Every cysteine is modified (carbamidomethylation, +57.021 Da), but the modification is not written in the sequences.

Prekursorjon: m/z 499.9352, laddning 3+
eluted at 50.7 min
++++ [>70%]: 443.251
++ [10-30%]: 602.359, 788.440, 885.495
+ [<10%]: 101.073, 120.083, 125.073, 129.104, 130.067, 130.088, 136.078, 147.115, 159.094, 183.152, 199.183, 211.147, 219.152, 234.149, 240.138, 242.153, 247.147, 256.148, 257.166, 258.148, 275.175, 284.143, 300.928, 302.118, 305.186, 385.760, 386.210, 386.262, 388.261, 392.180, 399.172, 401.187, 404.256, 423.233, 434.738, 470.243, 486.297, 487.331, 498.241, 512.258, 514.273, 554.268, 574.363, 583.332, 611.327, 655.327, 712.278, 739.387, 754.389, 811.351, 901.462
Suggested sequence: SDWHEGVLGIVASK
Confidence in the match: probable
Molecular formula: C67H104N18O21 | Error: +14.3 ppm | Bond coverage: 7 of 13 | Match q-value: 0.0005 | From protein: Single-stranded-DNA-specific exonuclease RecJ (recJ, A0AAW8R8G5) | Protein positions: 353-366 | Species: Carnobacterium divergens | Observed mass: 1496.784 Da | Residues the ladder does not order: S1-G6, G9-I10
Annotated peaks:
ion	m/z
y1-18	129.104
y1-17	130.088
y1	147.115
imm. W	159.094
y2	234.149
y3	305.186
y4	404.256
y6	574.363
b6	712.278
b7	811.351
Likely also present: IPWDVLQK (2+, m/z 499.79): b2 211.147, y2 275.175, y3 388.261, y4 487.331, b4 512.258, y5 602.359, b5 611.327, y6 788.440, y7 885.495

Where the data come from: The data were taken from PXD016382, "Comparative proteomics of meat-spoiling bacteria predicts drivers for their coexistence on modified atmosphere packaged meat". Recorded for this sample: material: bacterial cells; medium: meat simulation medium; time: exponential growth phase. Proteins were cut into peptides with trypsin. The spectra come from Q Exactive HF-X, and fragmentation was by HCD.